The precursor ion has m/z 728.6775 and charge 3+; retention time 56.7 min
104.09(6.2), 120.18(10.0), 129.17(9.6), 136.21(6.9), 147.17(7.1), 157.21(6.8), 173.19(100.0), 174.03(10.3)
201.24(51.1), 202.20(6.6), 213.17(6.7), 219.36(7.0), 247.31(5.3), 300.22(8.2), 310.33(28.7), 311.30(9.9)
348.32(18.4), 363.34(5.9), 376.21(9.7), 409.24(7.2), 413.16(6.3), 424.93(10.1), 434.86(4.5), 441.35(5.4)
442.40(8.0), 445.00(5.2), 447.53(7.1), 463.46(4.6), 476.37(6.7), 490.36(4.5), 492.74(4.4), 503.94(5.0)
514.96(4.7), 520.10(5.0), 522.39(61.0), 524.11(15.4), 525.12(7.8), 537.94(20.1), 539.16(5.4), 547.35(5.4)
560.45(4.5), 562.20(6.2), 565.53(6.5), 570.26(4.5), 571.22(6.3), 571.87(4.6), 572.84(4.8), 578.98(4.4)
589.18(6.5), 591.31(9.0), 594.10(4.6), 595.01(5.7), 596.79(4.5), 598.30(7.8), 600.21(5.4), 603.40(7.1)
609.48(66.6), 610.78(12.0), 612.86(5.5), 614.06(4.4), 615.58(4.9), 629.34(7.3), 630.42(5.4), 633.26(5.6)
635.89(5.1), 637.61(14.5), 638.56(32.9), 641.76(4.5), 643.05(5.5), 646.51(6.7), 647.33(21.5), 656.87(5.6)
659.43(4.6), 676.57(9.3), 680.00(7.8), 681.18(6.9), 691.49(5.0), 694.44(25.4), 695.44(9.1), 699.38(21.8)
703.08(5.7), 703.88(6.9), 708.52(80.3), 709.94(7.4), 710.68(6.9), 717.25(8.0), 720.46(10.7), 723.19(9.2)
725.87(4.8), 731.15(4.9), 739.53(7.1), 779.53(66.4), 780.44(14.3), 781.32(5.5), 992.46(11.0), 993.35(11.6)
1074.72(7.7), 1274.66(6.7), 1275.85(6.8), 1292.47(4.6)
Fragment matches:
  147.17 y1
  310.33 y2
  522.39 y4
  609.48 y5
  708.52 y6
  779.53 y7
  635.89 y11++
  992.46 y18++
  201.24 b2
  348.32 b3
  1074.72 b10
  537.94 b10++
  603.40 b11++
  129.17 y1-H2O
  591.31 y5-H2O
  691.49 y6-NH3
  1274.66 b12-H2O
  694.44 b13-H2O++
  173.19 a2
  104.09 immonium M
  120.18 immonium F
  136.21 immonium Y
  780.44 y7 isotope
Interpretation: TVFVGHTGDC[+57.0215]MSLAVSPDYK
Posterior probability: 0.99
Molecular formula: C95H146N24O31S2; Mass error: +3.6 ppm; Intensity explained: 52%; Backbone bonds with an ion: 11 of 19; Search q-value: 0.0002; From protein: Guanine nucleotide-binding protein G(I)/G(S)/G(T) subunit beta-3 (Gnb3, Q61011); Precursor neutral mass: 2183.011 Da; Order not shown by the fragments: T1-V2, V4-D9, S12-L13, P17-D18

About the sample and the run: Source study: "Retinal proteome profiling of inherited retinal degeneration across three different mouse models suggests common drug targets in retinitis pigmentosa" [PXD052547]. Sample from Mus musculus. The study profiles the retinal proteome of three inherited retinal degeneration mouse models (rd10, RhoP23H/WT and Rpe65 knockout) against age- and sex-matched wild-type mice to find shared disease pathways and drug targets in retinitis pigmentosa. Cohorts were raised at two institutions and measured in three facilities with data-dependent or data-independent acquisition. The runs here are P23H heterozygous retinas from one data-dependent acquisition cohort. Recorded for this sample: material: retina; genotype: RhoP23H/WT heterozygous; health: retinitis pigmentosa model (autosomal dominant). Digestion of the proteins employed trypsin. Instrument: Orbitrap Fusion Lumos; fragmentation: HCD. Fragment masses are of low resolution, good to about 0.5 m/z.